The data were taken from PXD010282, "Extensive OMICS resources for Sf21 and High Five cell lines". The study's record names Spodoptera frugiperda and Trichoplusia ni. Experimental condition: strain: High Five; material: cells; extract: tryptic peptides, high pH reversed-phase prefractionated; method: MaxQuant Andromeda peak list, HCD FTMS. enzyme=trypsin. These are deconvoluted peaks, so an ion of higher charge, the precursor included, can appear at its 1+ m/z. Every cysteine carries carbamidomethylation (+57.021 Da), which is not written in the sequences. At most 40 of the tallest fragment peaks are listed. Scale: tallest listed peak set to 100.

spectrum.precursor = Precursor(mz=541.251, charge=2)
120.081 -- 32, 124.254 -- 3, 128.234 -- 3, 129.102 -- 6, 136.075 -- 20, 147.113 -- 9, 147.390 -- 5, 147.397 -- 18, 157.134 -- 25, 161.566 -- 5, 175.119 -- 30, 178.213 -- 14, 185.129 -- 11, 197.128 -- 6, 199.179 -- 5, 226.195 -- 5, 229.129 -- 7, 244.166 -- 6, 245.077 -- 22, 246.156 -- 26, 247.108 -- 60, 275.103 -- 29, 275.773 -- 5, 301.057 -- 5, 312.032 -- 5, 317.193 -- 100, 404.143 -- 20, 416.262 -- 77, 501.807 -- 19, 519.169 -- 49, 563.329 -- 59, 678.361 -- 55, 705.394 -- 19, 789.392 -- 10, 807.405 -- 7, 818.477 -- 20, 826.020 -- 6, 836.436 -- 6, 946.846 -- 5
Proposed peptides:
#1 [-17.0265]-QYEDFVAAR - 99%
Formula: C49H68N12O16
Theoretical neutral mass: 1080.4876 Da
Backbone bonds with an ion: 7 of 8
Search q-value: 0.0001
Neutral mass: 1080.487 Da
Order not fixed by the main ion series: Q1-Y2
Assigned peaks: 175.12 y1, 246.16 y2, 317.19 y3, 416.26 y4, 563.33 y5, 678.36 y6, 807.41 y7, 275.10 b2, 404.14 b3, 519.17 b4, 229.13 y2-NH3, 789.39 y7-H2O, 247.11 a2, 245.08 internal ED, 120.08 F immonium, 136.08 Y immonium